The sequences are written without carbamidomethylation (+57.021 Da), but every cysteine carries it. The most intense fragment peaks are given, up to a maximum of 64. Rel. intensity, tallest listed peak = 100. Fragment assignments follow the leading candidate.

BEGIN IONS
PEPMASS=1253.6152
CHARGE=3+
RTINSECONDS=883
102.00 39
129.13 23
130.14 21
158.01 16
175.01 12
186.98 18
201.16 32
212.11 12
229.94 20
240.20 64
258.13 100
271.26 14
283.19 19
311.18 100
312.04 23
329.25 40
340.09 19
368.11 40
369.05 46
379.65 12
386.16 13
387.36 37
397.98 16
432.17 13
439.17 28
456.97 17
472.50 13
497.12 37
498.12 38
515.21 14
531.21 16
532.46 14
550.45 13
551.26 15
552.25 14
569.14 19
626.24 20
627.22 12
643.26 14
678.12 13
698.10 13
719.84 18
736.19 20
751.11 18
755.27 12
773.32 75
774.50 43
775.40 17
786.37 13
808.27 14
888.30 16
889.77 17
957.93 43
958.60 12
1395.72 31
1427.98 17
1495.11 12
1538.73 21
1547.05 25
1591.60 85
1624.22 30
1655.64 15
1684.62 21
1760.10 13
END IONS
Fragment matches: 102.00 (a1), 158.01 (y1-NH3), 175.01 (y1), 240.20 (b2-H2O), 258.13 (b2), 311.18 (b3-H2O), 329.25 (b3), 368.11 (b4-H2O), 386.16 (b4), 387.36 (y6++), 432.17 (y3), 497.12 (b5-H2O), 498.12 (b5-NH3), 515.21 (b5), 531.21 (y4), 569.14 (b6-NH3), 643.26 (y5-NH3), 755.27 (b8-NH3 or y6-H2O), 773.32 (y6), 774.50 (y6 iso1), 888.30 (y7), 957.93 (y16++)
Putative IDs:
#1 EQAGEAEGAQAVTQLM(ox)VDRLPQFVQSADLEVQER: strong, 90%
Modifications: oxidation on M16 | Theoretical neutral mass: 3757.8217 Da | Precursor error: +0.5 ppm | Cleavages seen: 10 of 33 | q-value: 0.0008 | Observed mass: 3757.824 Da

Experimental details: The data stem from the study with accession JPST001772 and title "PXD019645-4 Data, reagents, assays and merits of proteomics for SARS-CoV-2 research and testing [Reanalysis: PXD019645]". The protease used was trypsin. Instrument of acquisition: Orbitrap Fusion Lumos. Expect fragment mass errors of up to 0.5 m/z.